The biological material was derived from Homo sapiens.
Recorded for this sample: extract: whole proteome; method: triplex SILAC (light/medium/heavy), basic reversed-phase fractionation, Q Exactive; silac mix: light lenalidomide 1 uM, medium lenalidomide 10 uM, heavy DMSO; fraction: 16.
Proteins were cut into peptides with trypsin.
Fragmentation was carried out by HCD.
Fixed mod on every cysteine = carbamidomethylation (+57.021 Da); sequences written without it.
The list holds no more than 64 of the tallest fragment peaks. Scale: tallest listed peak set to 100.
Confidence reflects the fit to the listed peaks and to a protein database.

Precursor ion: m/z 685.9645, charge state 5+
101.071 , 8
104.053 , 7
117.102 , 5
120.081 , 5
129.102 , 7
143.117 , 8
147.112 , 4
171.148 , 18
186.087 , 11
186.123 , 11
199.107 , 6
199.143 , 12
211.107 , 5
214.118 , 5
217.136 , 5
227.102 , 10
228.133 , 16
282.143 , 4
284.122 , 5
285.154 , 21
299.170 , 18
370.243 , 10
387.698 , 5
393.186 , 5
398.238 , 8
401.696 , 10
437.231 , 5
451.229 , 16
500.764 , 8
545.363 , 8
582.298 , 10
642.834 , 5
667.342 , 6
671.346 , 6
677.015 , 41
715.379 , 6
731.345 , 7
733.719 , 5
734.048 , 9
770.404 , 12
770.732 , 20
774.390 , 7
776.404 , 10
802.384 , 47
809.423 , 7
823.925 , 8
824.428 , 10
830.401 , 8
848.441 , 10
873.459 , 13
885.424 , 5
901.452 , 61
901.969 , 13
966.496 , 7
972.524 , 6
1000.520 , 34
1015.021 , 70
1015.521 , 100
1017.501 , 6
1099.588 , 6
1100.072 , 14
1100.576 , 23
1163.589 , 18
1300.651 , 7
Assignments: y1 at 147.112; y5 at 545.363; y10 at 1163.589; y10^2+ at 582.298; y11 at 1300.651; y14^2+ at 823.925; y15^2+ at 873.459; y16^2+ at 901.969; y17^2+ at 966.496; y18^2+ at 1015.021; y18^3+ at 677.015; y20^2+ at 1100.072; y20^3+ at 733.719; y21^3+ at 776.404; y22^3+ at 809.423; b6 at 731.345; b7 at 802.384; b7^2+ at 401.696; b8 at 901.452; b8^2+ at 451.229; b9 at 1000.520; b9^2+ at 500.764; b10 at 1099.588; b12^2+ at 642.834; y1-18 at 129.102; b7-17^2+ at 393.186; a2 at 217.136; a7 at 774.390; a9 at 972.524; internal VV-28 at 171.148; internal QG at 186.087; internal PE-28 at 199.107; internal VV at 199.143; internal PE at 227.102; internal VQ at 228.133; internal PEG at 284.122; internal VQG at 285.154; internal QGL at 299.170; internal VQGL at 398.238; immonium Q at 101.071; immonium M at 104.053; immonium F at 120.081; y20^3+ isotope at 734.048; y14^2+ isotope at 824.428; y18^2+ isotope at 1015.521; y20^2+ isotope at 1100.576
Peptide candidates:
1. MLRDQSAVVVQGLPEGVAFKHPENYDLATLK [confident, 99%]
Modifications: none | Monoisotopic mass: 3424.7813 Da | Mass error: +1.4 ppm | Bond coverage: 16 of 30 | Stretches of unproven order: M1-S6, A18-K20, P22-D26, L27-L30